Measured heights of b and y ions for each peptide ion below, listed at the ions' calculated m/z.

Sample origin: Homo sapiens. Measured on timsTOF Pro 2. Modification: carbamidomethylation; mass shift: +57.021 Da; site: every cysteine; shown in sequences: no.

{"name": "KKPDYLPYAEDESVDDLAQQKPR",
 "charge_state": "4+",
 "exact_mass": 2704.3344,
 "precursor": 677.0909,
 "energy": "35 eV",
 "ms2": [[257.197, 24, "b2"], [272.172, 32, "y2"], [354.250, 20, "b3"], [364.214, 32, "y6^2+"], [373.216, 27, "b6^2+"], [400.267, 35, "y3"], [420.756, 19, "y7^2+"], [421.742, 50, "b7^2+"], [469.277, 7, "b4"], [478.270, 29, "y8^2+"], [503.274, 45, "b8^2+"], [528.325, 26, "y4"], [535.783, 33, "y9^2+"], [538.792, 28, "b9^2+"], [585.317, 51, "y10^2+"], [603.314, 21, "b10^2+"], [628.833, 54, "y11^2+"], [632.340, 50, "b5"], [656.384, 77, "y5"], [660.827, 35, "b11^2+"], [693.355, 21, "y12^2+"], [727.421, 100, "y6"], [745.424, 73, "b6"], [750.868, 34, "y13^2+"], [815.389, 26, "y14^2+"], [818.399, 10, "b14^2+"], [840.505, 27, "y7"], [842.477, 9, "b7"], [850.908, 72, "y15^2+"], [932.440, 18, "y16^2+"], [933.426, 24, "b16^2+"], [955.532, 42, "y8"], [980.966, 38, "y17^2+"], [1005.540, 18, "b8"], [1070.559, 36, "y9"], [1076.578, 11, "b9"], [1119.040, 30, "y19^2+"], [1169.627, 16, "y10"], [1205.620, 15, "b10"], [1256.659, 26, "y11"], [1385.702, 22, "y12"], [1500.729, 17, "y13"]]}

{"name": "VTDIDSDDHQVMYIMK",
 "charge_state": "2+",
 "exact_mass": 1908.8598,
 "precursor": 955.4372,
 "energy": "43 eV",
 "ms2": [[278.153, 16, "y2"], [391.237, 55, "y3"], [544.261, 75, "b5"], [554.301, 100, "y4"], [685.341, 71, "y5"], [746.320, 79, "b7"], [861.347, 62, "b8"], [912.468, 60, "y7"], [998.406, 29, "b9"], [1049.527, 61, "y8"], [1126.465, 34, "b10"], [1164.554, 37, "y9"], [1279.581, 71, "y10"], [1356.574, 56, "b12"], [1366.613, 71, "y11"]]}

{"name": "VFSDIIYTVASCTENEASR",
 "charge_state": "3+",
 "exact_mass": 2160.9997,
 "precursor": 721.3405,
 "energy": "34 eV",
 "ms2": [[247.144, 25, "b2"], [334.176, 49, "b3"], [449.203, 44, "b4"], [462.231, 46, "y4"], [527.217, 21, "y9^2+"], [562.287, 43, "b5"], [576.274, 45, "y5"], [612.270, 68, "y11^2+"], [662.794, 100, "y12^2+"], [675.371, 54, "b6"], [705.316, 55, "y6"], [806.364, 59, "y7"], [838.435, 57, "b7"], [966.395, 80, "y8"], [1038.551, 23, "b9"], [1053.427, 34, "y9"], [1124.464, 35, "y10"], [1223.532, 40, "y11"], [1324.580, 47, "y12"]]}

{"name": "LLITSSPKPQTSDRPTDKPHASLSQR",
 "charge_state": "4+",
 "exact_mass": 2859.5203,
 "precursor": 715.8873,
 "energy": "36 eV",
 "ms2": [[441.307, 51, "b4"], [448.241, 52, "y8^2+"], [503.294, 31, "y4"], [512.288, 56, "y9^2+"], [528.339, 46, "b5"], [590.326, 29, "y5"], [620.326, 100, "y11^2+"], [661.363, 91, "y6"], [798.422, 27, "y7"], [895.474, 90, "y8"], [898.456, 23, "y16^2+"], [919.486, 83, "b17^2+"], [962.485, 76, "y17^2+"], [1011.012, 70, "y18^2+"], [1023.569, 35, "y9"], [1123.585, 56, "y20^2+"]]}

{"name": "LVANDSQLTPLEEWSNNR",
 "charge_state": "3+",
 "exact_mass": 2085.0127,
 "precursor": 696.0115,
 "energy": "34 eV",
 "ms2": [[289.162, 18, "y2"], [403.205, 15, "y3"], [467.704, 14, "y7^2+"], [490.237, 28, "y4"], [513.267, 9, "b5"], [524.246, 13, "y8^2+"], [572.773, 100, "y9^2+"], [600.299, 14, "b6"], [623.297, 11, "y10^2+"], [676.316, 15, "y5"], [728.357, 11, "b7"], [805.359, 22, "y6"], [841.441, 9, "b8"], [934.401, 15, "y7"], [942.489, 11, "b9"], [1047.485, 7, "y8"], [1144.538, 26, "y9"], [1245.586, 7, "y10"]]}

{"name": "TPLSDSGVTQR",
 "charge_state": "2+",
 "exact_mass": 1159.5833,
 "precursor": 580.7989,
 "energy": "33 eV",
 "ms2": [[312.192, 49, "b3"], [399.224, 41, "b4"], [404.225, 41, "y3"], [503.294, 32, "y4"], [514.251, 47, "b5"], [560.315, 44, "y5"], [601.283, 26, "b6"], [647.347, 27, "y6"], [757.373, 43, "b8"], [762.374, 87, "y7"], [849.406, 100, "y8"], [962.490, 68, "y9"]]}

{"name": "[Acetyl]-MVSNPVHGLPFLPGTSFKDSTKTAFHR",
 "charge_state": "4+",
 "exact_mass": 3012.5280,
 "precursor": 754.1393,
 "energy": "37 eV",
 "ms2": [[230.127, 51, "y3^2+"], [530.283, 29, "y4"], [611.308, 80, "b11^2+"], [670.323, 55, "b6"], [744.887, 75, "b14^2+"], [791.902, 83, "y14^2+"], [840.429, 100, "y15^2+"], [864.403, 64, "b8"], [896.971, 85, "y16^2+"], [970.505, 45, "y17^2+"], [1221.609, 36, "b11"], [1334.693, 36, "b12"]]}

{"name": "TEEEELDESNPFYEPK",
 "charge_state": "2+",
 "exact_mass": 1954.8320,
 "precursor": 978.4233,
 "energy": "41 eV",
 "ms2": [[360.140, 27, "b3"], [373.208, 55, "y3"], [489.183, 84, "b4"], [536.271, 58, "y4"], [618.225, 71, "b5"], [683.340, 45, "y5"], [731.309, 100, "b6"], [780.393, 97, "y6"], [846.336, 51, "b7"], [894.436, 61, "y7"], [975.379, 41, "b8"], [981.468, 80, "y8"], [1110.510, 39, "y9"], [1225.537, 95, "y10"], [1338.621, 44, "y11"], [1420.575, 57, "b12"]]}